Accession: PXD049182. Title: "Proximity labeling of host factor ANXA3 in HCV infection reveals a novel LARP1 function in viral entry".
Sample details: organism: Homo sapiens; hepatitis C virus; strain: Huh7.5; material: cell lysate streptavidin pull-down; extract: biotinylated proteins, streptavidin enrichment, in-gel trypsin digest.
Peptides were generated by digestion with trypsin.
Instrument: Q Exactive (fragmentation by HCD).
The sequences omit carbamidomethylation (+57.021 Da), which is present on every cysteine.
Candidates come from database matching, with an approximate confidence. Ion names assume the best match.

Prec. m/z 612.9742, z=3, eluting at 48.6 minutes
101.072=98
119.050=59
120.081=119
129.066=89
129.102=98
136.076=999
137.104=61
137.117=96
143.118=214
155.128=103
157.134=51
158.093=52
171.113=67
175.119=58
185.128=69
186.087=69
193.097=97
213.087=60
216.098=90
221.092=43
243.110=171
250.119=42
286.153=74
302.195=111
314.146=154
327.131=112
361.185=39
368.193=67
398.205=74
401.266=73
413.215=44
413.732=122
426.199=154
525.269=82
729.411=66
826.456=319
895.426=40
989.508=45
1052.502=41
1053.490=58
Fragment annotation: y1 = 155.128 | y2 = 302.195 | y3 = 401.266 | y6 = 729.411 | y7 = 826.456 | y7^2 = 413.732 | b2 = 129.066 | b3 = 243.110 | b4 = 314.146 | b5 = 413.215 | y1-H2O = 137.117 | a2 = 101.072 | a4 = 286.153 | int(AV-CO) = 143.118 | int(AN-CO) = 158.093 | int(AV) = 171.113 | int(AN) = 186.087 | int(GY-CO) = 193.097 | int(PD) = 213.087 | int(TN) = 216.098 | int(GY) = 221.092 | int(PDN) = 327.131 | int(PDNV) = 426.199 | int(PDNVV) = 525.269 | immonium F = 120.081 | immonium Y = 136.076
ID: GANAVGYTNYPDNVVFK(+8.01)
Certainty: 0.99
Mods: a heavy SILAC label on K17
Chemical formula: C77[13C]6H121N19[15N]2O26
Calculated monoisotopic mass: 1835.8934 Da
Intensity explained: 82%
Backbone bonds with an ion: 9 of 16
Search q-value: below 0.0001